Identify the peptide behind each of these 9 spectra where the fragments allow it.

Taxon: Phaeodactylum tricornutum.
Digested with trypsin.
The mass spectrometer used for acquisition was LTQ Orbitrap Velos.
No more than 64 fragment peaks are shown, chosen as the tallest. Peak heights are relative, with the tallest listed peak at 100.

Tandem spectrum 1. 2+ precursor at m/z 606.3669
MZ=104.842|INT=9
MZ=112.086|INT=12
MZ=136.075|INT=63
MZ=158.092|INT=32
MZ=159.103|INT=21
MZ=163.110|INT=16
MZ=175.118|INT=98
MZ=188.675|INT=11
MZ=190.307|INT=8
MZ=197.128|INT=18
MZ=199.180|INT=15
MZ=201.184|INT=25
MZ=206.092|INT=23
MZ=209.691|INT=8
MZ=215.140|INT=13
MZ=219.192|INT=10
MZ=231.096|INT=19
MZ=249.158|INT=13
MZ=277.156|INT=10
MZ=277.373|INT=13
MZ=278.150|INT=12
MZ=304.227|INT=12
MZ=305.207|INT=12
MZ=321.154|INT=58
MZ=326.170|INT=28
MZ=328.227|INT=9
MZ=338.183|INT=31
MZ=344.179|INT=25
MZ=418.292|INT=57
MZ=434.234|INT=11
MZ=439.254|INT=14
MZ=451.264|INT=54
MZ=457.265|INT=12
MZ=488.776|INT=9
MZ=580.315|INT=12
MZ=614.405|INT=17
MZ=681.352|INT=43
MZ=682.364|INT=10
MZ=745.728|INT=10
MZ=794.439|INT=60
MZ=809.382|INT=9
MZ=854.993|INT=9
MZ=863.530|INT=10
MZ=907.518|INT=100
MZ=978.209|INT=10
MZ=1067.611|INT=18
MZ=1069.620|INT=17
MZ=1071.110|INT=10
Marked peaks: y1+ (175.118), y2+ (338.183), y3+ (451.264), y4+ (580.315), y5+ (681.352), y6+ (794.439), b1+ (418.292), y1-NH3+ (158.092), y2-NH3+ (321.154), y3-NH3+ (434.234), b3-H2O+ (614.405), int. LT-H2O (197.128), int. LT (215.140), int. TE (231.096), int. LTE-H2O (326.170), int. LTE (344.179), int. LTEI (457.265), imm(R-NH3) (112.086), imm(Y) (136.075)
Suggested sequence: [+304.2054]-ILTEIYR
Estimated probability: 99%
Precursor mass error: -3.0 ppm; Backbone bonds with an ion: 6 of 6; Neutral mass: 1210.719 Da

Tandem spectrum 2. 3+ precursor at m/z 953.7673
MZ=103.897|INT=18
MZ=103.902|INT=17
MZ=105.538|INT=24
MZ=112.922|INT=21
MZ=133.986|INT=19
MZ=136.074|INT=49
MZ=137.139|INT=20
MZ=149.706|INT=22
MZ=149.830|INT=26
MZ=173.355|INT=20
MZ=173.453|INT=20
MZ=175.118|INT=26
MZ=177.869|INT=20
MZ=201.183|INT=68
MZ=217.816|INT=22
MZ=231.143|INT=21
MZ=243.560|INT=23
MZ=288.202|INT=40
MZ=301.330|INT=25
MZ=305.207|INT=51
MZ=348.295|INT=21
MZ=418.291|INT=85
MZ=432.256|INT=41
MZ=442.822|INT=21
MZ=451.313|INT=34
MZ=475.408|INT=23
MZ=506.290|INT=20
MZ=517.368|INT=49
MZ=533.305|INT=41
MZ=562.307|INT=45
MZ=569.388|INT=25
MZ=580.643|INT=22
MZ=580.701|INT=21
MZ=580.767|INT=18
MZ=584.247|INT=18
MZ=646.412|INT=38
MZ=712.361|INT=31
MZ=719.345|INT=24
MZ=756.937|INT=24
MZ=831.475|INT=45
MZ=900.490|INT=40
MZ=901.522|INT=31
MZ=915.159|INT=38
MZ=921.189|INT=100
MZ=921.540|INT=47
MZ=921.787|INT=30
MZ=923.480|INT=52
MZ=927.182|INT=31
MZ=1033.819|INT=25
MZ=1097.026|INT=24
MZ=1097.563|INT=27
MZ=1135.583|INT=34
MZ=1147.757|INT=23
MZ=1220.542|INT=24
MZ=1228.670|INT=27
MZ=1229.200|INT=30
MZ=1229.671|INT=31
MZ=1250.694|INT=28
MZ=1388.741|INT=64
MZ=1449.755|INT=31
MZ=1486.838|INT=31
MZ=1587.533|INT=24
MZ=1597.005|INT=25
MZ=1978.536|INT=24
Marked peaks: y1+ (175.118), y2+ (288.202), y4+ (432.256), y5+ (533.305), b1+ (418.291), b2+ (517.368), b3+ (646.412), b5+ (831.475), b7+ (1097.563), imm(Y) (136.074)
Suggested sequence: [+304.2054]-IVENAS[+79.9663]VDSDDIYTM[+15.9949]SGETGSLR
Estimated probability: 70%
Not ruled out: [+304.2054]-IVENASVDSDDIY[+79.9663]TM[+15.9949]SGETGSLR [5%]; [+304.2054]-IVENASVDS[+79.9663]DDIYTM[+15.9949]SGETGSLR [5%]; none of these [20%]
The site of the modification is ambiguous.
Neutral mass: 2858.280 Da

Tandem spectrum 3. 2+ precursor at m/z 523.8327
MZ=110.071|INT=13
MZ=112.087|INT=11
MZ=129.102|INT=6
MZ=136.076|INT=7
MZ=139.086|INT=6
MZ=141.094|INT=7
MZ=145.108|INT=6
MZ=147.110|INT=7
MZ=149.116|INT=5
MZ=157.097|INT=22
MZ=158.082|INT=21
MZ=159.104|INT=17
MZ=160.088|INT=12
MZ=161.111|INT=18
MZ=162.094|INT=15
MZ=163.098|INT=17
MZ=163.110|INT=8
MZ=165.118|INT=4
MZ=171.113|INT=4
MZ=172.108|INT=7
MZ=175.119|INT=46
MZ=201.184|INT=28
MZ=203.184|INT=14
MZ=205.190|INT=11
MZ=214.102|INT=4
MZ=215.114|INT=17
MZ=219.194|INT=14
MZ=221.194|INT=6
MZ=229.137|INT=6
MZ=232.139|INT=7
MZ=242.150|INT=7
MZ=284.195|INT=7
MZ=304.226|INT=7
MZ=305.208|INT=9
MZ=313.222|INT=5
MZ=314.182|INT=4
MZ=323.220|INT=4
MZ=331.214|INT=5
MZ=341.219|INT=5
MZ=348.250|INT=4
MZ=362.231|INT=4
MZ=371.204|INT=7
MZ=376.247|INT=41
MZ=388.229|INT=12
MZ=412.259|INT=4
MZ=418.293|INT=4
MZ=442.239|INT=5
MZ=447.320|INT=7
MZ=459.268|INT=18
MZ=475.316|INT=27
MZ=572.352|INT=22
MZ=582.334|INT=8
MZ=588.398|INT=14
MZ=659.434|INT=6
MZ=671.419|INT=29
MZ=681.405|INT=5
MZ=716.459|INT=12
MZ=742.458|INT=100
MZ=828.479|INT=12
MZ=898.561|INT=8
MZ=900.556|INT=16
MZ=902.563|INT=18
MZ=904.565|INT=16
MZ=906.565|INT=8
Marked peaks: y1+ (175.119), y2+ (232.139), y3+ (331.214), y4+ (388.229), y5+ (459.268), y6+ (572.352), y7+ (671.419), b1+ (376.247), b2+ (475.316), b3+ (588.398), b4+ (659.434), b5+ (716.459), y2-NH3+ (215.114), y3-NH3+ (314.182), y4-NH3+ (371.204), y5-NH3+ (442.239), a1+ (348.250), a2+ (447.320), int. LAG (242.150), int. VLA (284.195), int. VLAG (341.219), imm(R-NH3) (112.087)
Suggested sequence: [+304.2054]-AVLAGVGR
Estimated probability: 99%
Precursor mass error: -4.0 ppm; Backbone bonds with an ion: 7 of 7; Neutral mass: 1045.651 Da

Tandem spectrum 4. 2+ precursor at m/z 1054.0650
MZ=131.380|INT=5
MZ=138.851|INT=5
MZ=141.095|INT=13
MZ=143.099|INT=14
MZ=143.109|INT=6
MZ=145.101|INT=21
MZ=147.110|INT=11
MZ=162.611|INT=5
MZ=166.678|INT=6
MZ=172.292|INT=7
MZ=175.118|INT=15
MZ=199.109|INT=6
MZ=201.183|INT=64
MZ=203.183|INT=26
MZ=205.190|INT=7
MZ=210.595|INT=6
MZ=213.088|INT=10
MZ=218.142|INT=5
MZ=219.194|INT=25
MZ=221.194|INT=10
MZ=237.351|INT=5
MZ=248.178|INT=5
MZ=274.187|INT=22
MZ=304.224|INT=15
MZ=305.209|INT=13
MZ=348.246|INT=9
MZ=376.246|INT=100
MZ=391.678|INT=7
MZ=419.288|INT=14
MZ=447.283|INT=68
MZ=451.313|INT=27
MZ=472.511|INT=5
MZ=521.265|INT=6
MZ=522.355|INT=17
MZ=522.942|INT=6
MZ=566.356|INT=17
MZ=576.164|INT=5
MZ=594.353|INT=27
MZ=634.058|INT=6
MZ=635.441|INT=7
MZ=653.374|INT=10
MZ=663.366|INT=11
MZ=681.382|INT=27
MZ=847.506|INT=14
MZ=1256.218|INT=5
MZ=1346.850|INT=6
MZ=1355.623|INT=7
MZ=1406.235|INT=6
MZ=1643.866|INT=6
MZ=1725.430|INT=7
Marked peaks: y1+ (451.313), y2+ (522.355), y3+ (635.441), y5+ (847.506), b1+ (376.246), b2+ (447.283), b3+ (594.353), b4+ (681.382), b4-H2O+ (663.366), a1+ (348.246), a2+ (419.288), a3+ (566.356), tag ion (305.209)
Suggested sequence: [+304.2054]-AAFSPTLST[+79.9663]PDLAK[+304.2054]
Estimated probability: 45%
Not ruled out: [+304.2054]-AAFSPTLS[+79.9663]TPDLAK[+304.2054] [25%]; [+304.2054]-AAFSPT[+79.9663]LSTPDLAK[+304.2054] [20%]
The site of the modification is ambiguous.
Neutral mass: 2106.115 Da

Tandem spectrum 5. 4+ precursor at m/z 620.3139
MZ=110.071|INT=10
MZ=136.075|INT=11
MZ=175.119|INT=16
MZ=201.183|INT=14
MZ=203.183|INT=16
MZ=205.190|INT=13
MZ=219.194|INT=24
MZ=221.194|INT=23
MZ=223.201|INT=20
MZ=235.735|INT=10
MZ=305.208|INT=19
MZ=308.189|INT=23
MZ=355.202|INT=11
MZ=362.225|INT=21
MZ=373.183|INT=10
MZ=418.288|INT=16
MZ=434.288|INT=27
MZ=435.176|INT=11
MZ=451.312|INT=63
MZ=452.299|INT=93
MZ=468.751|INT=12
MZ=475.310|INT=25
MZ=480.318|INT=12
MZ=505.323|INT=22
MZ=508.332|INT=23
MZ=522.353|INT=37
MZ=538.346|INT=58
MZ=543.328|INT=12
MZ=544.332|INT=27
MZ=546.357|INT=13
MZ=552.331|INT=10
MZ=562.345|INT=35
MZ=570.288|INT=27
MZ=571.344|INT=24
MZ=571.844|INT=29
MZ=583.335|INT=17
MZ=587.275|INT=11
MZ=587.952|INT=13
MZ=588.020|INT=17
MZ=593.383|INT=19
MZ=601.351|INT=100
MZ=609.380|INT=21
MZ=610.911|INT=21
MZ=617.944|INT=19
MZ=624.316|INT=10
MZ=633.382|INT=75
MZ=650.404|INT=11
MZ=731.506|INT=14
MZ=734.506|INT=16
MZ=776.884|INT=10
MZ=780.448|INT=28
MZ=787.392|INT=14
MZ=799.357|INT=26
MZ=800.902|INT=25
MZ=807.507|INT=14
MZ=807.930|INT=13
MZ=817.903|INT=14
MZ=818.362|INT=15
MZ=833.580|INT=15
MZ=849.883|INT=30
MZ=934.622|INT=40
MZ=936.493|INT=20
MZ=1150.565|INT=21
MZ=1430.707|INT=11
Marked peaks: y1+ (451.312), y2+ (538.346), y3+ (609.380), y11++ (799.357), y12++ (849.883), b1+ (362.225), b2+ (475.310), b3+ (562.345), b4+ (633.382), b5+ (780.448), y1-NH3+ (434.288), y12-H3PO4++ (800.902), b3-H2O+ (544.332), b12-H3PO4++ (787.392), imm(H) (110.071), tag ion (305.208)
Suggested sequence: [+304.2054]-GLSAFTTTM[+15.9949]HHS[+79.9663]PTASK[+304.2054]
Estimated probability: 70%
Not ruled out: [+304.2054]-GLSAFTT[+79.9663]TM[+15.9949]HHSPTASK[+304.2054] [10%]; [+304.2054]-GLSAFTTT[+79.9663]M[+15.9949]HHSPTASK[+304.2054] [10%]
The site of the modification is ambiguous.
Neutral mass: 2477.226 Da

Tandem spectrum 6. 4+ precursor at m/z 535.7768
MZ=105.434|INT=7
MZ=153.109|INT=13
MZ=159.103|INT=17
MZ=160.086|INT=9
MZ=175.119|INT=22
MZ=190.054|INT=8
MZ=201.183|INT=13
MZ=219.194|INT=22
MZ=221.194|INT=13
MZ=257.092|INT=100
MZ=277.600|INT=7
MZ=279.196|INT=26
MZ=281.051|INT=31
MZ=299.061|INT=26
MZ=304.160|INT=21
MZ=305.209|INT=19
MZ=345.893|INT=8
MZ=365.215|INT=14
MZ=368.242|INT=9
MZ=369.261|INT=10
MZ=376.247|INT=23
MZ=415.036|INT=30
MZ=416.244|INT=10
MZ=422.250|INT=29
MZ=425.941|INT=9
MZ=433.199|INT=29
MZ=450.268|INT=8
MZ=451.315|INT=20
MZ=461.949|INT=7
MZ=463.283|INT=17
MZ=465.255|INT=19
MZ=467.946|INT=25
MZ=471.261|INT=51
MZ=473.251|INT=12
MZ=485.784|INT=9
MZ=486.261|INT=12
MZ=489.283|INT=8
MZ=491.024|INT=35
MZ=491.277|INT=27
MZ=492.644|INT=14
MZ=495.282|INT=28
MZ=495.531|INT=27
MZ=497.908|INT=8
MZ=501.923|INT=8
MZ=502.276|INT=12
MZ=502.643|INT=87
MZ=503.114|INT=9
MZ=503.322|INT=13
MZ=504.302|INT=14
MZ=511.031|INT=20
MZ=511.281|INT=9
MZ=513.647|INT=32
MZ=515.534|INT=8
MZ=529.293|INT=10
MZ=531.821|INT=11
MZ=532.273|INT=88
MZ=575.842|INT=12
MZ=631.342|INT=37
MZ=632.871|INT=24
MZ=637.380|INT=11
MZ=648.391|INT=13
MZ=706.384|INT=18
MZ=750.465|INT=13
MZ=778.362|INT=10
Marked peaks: y1+ (175.119), y2+ (304.160), y3+ (433.199), y4+ (532.273), y5+ (631.342), y6+ (778.362), y9+++ (497.908), b1+ (376.247), b2+ (463.283), b6-H3PO4++ (575.842), b7-H3PO4++ (632.871), b8-H3PO4++ (706.384), precursor-H3PO4++++ (511.281), tag ion (305.209)
Suggested sequence: [+304.2054]-ASVSK[+304.2054]S[+79.9663]NM[+15.9949]VVEER
Estimated probability: 50%
Not ruled out: [+304.2054]-ASVS[+79.9663]K[+304.2054]SNM[+15.9949]VVEER [45%]
The site of the modification is ambiguous.
Neutral mass: 2139.078 Da

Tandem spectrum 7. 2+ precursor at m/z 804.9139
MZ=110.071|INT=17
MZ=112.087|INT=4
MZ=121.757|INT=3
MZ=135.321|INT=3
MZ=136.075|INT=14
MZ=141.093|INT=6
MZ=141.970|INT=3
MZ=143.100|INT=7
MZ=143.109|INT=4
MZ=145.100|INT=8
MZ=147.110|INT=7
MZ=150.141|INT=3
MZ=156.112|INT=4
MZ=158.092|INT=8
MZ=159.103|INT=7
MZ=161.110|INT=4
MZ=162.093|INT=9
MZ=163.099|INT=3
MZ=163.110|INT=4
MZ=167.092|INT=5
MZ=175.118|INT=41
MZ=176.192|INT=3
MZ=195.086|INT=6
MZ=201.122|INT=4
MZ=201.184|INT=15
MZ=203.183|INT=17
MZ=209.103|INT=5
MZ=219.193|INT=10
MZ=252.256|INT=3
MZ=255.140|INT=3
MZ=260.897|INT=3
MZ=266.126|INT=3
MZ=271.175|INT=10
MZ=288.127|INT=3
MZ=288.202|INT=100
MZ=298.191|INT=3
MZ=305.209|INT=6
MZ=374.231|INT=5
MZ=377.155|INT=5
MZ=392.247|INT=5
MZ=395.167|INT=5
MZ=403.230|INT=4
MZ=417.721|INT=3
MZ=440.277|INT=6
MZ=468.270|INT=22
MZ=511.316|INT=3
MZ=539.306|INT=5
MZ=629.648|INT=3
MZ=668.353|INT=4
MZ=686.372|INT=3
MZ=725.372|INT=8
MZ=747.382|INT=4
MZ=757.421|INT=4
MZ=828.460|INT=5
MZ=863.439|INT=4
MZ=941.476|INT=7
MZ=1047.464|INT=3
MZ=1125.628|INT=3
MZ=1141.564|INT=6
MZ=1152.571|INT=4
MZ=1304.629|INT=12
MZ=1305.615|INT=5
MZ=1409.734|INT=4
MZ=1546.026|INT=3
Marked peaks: y1+ (175.118), y2+ (288.202), y3+ (403.230), y9+ (941.476), y11+ (1141.564), b1+ (468.270), b2+ (539.306), b3+ (668.353), b4+ (725.372), y1-NH3+ (158.092), y2-NH3+ (271.175), a1+ (440.277), a2+ (511.316), int. GH-CO (167.092), int. GH (195.086), int. HA (209.103), int. GHA (266.126), int. AEGH (395.167), imm(H) (110.071), imm(R-NH3) (112.087), imm(Y) (136.075), tag ion (305.209)
Suggested sequence: [+304.2054]-YAEGHATTADIR
Estimated probability: 99%
Precursor mass error: -4.8 ppm; Backbone bonds with an ion: 7 of 11; Neutral mass: 1607.813 Da

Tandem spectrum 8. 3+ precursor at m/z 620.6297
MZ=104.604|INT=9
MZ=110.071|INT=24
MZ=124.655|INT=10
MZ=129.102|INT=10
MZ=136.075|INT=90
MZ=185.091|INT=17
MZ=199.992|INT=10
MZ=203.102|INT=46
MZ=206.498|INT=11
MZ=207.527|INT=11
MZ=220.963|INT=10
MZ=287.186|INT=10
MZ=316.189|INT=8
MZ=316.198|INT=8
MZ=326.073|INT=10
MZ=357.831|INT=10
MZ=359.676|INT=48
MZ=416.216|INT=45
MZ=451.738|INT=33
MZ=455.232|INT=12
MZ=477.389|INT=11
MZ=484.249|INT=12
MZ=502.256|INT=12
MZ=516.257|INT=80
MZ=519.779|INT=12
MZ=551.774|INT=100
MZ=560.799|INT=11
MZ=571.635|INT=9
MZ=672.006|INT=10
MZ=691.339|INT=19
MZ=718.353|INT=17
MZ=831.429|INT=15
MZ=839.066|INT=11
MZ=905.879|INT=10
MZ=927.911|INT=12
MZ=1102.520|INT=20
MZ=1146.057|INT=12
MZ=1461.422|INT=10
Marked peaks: y2+ (203.102), b3+ (718.353), b3++ (359.676), b4+ (831.429), b4++ (416.216), b5++ (451.738), b6++ (516.257), b7++ (551.774), y2-H2O+ (185.091), imm(H) (110.071), imm(Y) (136.075)
Suggested sequence: [+304.2054]-M[+15.9949]HEIAEAFTSGYSP
Estimated probability: 90%
Precursor mass error: -2.2 ppm; Backbone bonds with an ion: 6 of 13; Neutral mass: 1858.867 Da

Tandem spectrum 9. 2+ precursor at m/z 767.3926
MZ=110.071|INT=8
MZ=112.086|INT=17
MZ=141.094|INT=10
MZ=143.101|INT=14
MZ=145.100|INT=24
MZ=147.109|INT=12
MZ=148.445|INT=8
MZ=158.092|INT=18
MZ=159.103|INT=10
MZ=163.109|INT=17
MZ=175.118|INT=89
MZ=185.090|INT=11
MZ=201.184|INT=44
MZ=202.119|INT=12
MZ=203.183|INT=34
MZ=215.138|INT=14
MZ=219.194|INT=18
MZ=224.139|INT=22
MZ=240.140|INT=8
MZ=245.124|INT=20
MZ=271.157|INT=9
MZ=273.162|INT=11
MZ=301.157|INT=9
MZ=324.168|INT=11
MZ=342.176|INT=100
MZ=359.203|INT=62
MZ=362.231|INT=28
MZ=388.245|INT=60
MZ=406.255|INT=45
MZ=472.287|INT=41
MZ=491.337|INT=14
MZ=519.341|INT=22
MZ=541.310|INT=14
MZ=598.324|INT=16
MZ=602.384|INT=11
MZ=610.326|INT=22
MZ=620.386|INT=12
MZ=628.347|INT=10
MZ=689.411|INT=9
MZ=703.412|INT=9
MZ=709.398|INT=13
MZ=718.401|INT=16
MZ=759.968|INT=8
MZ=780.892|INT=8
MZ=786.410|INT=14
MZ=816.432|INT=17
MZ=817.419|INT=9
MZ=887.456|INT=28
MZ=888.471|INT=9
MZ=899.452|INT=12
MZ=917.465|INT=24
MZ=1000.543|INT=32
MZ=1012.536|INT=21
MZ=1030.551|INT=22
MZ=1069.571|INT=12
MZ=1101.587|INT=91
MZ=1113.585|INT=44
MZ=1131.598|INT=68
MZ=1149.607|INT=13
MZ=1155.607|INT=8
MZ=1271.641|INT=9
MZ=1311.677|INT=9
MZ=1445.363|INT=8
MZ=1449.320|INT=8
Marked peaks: y1+ (175.118), y3+ (359.203), y4+ (472.287), b1+ (406.255), b2+ (519.341), b3+ (620.386), y1-NH3+ (158.092), y2-NH3+ (245.124), y3-NH3+ (342.176), y5-H3PO4+ (541.310), y5-H3PO4++ (271.157), y6-H3PO4+ (628.347), y8-H3PO4+ (816.432), y9-H3PO4+ (917.465), y10-H3PO4+ (1030.551), b3-H2O+ (602.384), b4-H2O+ (689.411), a2+ (491.337), precursor-H3PO4++ (718.401), imm(R-NH3) (112.086)
Suggested sequence: [+304.2054]-TLTSTSS[+79.9663]LPSR
Estimated probability: 70%
Not ruled out: [+304.2054]-TLTS[+79.9663]TSSLPSR [10%]; [+304.2054]-TLTSTS[+79.9663]SLPSR [10%]
The site of the modification is ambiguous.
Neutral mass: 1532.771 Da